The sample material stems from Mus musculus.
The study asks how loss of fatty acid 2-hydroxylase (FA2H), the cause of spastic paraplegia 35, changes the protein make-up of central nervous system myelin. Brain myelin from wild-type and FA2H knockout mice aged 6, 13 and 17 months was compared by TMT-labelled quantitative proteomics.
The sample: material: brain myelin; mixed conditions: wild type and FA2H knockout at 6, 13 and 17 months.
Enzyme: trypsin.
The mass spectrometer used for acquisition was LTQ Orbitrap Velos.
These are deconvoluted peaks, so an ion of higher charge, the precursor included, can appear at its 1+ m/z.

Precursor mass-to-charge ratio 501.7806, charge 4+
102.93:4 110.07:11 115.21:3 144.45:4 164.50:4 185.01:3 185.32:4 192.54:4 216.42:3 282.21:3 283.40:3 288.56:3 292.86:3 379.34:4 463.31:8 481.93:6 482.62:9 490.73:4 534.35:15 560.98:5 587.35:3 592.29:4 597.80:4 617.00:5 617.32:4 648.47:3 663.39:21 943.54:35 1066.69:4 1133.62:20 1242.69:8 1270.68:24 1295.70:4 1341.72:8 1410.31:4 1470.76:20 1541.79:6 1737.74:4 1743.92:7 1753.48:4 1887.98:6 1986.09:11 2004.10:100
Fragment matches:
ion	m/z
y2 +SK[+229.1629]	463.31
y3 +A	534.35
y4 +E	663.39
b7	1133.62
b8 +H	1270.68
b9 +A	1341.72
b10 +E	1470.76
b11 +A	1541.79
a8	1242.69
parent	2004.10
imm H	110.07
What it could be:
- [+229.1629]-SETGK[+229.1629]GDHAEASK[+229.1629] (confidence 0.90)
PTMs: a TMT 6/10/11-plex tag on the N-terminus, a TMT 6/10/11-plex tag on K5 and a TMT 6/10/11-plex tag on K13
Theoretical neutral mass: 2003.0892 Da
Intensity explained: 59%
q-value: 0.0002
Source protein: APC membrane recruitment protein 2 (Amer2, Q8CCJ4)
Species: Mus musculus
Stretches of unproven order: S1-D7, S12-K13